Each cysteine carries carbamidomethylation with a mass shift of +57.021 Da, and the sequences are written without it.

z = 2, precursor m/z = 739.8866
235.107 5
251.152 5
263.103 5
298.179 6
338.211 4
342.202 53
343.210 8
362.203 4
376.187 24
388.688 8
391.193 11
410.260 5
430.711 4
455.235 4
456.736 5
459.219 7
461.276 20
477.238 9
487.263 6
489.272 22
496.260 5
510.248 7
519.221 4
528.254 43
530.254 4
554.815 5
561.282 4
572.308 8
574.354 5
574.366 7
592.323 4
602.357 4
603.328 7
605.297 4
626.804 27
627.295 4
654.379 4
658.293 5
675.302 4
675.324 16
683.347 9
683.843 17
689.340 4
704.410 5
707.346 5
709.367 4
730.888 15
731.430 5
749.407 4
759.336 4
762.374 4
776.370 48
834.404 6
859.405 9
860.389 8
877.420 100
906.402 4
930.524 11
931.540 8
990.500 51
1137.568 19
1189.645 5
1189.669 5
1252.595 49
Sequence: LIDFLTTFHTDR, 99%
Mods: none
Monoisotopic mass: 1477.7565 Da
Mass error: +1.4 ppm
Backbone bonds with an ion: 9 of 11
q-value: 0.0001
Neutral mass: 1477.759 Da
Order not fixed by the main ion series: T10-R12
Peaks accounted for: 391.193: y3 +TDR | 528.254: y4 +H | 675.324: y5 +F | 776.370: y6 +T | 388.688: y6^2+ | 877.420: y7 +T | 990.500: y8 +L | 1137.568: y9 +F | 1252.595: y10 +D | 626.804: y10^2+ | 683.347: y11^2+ +I | 342.202: b3 +LID | 489.272: b4 +F | 602.357: b5 +L | 510.248: y4-H2O | 658.293: y5-NH3 | 759.336: y6-NH3 | 859.405: y7-H2O | 860.389: y7-NH3 | 461.276: a4 | 574.366: a5 | 730.888: p-H2O^2+ | 235.107: int(DF-CO) | 263.103: int(DF) | 376.187: int(IDF) | 477.238: int(DFLT)

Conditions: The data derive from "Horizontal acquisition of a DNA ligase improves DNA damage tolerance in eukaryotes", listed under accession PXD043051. The sample was sourced from Adineta vaga. Soluble protein extraction by Dounce lysis, dialysis, FASP tryptic digestion, nanoUHPLC (C18 25 cm) on timsTOF Pro (Bruker) nanoLC-MS/MS. Sample conditions: material: whole animal soluble protein extract. Enzymatic digestion was performed using trypsin. Analysis was carried out on timsTOF Pro.